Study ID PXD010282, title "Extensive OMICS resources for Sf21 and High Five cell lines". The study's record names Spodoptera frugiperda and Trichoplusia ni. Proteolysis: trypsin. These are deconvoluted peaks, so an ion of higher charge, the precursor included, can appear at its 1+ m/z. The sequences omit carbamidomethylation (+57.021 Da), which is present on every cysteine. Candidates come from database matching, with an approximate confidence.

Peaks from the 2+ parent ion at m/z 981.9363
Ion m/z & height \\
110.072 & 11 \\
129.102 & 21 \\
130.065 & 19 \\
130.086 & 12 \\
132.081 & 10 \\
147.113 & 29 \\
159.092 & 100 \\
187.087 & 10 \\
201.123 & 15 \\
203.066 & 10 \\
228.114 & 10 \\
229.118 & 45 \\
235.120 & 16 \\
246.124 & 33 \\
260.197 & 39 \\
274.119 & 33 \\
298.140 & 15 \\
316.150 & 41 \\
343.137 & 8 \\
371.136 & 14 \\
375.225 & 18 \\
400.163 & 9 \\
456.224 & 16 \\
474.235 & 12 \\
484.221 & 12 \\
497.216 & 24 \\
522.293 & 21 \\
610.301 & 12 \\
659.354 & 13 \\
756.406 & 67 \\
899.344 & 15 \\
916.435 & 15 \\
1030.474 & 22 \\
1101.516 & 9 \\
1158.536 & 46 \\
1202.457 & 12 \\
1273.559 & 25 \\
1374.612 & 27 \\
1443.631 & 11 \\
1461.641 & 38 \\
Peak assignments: 110.07 = imm(H) | 129.10 = y1-H2O+ | 130.09 = y1-NH3+ | 147.11 = y1+ | 159.09 = imm(W) | 201.12 = a2+ | 203.07 = int. DS | 229.12 = b2+ | 235.12 = int. PH | 246.12 = int. SW-CO | 260.20 = y2+ | 274.12 = int. SW | 298.14 = b3-H2O+ | 316.15 = b3+ | 375.23 = y3+ | 400.16 = int. HFD | 484.22 = b4-H2O+ | 497.22 = int. PHFD | 522.29 = y4+ | 610.30 = int. PHFDL | 659.35 = y5+ | 756.41 = y6+ | 916.44 = y7+ | 1030.47 = y8+ | 1101.52 = y9+ | 1158.54 = y10+ | 1273.56 = y11+ | 1374.61 = y12+ | 1443.63 = y13-H2O+ | 1461.64 = y13+
Proposed sequence: IDSWSTDGANCPHFDLK
P(correct): 0.99
PTMs: only the fixed ones
Calculated monoisotopic mass: 1961.8578 Da
Precursor mass error: +0.1 ppm
Intensity explained: 86%
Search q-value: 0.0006
Protein: Uncharacterized protein C05D11.1-like (LOC118273517, A0A9R0EU95)
Residues: 523-539
Species: Spodoptera frugiperda
Order taken from the database: I1-D2